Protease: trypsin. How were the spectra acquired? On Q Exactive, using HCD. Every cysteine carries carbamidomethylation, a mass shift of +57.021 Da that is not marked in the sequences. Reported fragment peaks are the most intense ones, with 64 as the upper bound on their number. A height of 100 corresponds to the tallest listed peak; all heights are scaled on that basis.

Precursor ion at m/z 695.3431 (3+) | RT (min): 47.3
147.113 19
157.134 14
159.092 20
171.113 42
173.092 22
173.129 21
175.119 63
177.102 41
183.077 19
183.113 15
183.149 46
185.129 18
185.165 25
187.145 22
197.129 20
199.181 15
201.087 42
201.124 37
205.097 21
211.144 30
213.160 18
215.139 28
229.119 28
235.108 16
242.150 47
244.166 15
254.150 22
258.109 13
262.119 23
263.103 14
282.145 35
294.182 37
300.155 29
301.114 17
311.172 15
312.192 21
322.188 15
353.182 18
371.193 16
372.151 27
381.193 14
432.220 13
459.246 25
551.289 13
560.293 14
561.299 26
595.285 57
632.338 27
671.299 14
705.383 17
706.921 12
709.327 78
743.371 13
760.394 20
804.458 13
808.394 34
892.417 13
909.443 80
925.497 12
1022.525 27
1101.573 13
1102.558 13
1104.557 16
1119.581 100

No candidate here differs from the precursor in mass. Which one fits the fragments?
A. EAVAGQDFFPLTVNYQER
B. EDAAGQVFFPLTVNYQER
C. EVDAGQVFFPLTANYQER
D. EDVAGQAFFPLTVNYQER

Final answer: A, EAVAGQDFFPLTVNYQER. A count of matched b and y ions gives 13 for A, 10 for B, 5 for C and 10 for D.

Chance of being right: 99%
Assignments: [(1119.58, "y9"), (909.44, "y7"), (709.33, "y5"), (175.12, "y1"), (595.29, "y4"), (242.15, "int AVA"), (183.15, "int PL-CO"), (201.09, "b2"), (171.11, "int AV"), (201.12, "int TV"), (294.18, "int PLT-H2O"), (282.15, "b3-H2O"), (808.39, "y6"), (211.14, "int PL"), (300.16, "b3"), (215.14, "int LT"), (1022.53, "y8"), (372.15, "int AGQD"), (173.09, "a2"), (187.15, "int LT-CO"), (312.19, "int PLT"), (173.13, "int TV-CO"), (197.13, "int LT-H2O"), (183.08, "b2-H2O"), (353.18, "b4-H2O"), (301.11, "int GQD"), (371.19, "b4"), (235.11, "int DF-CO"), (183.11, "int TV-H2O"), (263.10, "int DF"), (560.29, "y9^2"), (671.30, "b7"), (892.42, "y7-NH3"), (258.11, "int QE"), (1102.56, "y9-NH3"), (432.22, "y3"), (551.29, "y9-H2O^2"), (1101.57, "y9-H2O")]
Probable second peptide in the scan: GFGFITQDNGGADVFVHFR (3+), giving b2 205.10, b3 262.12, y2 322.19, y3 459.25, y5 705.38, y10 1104.56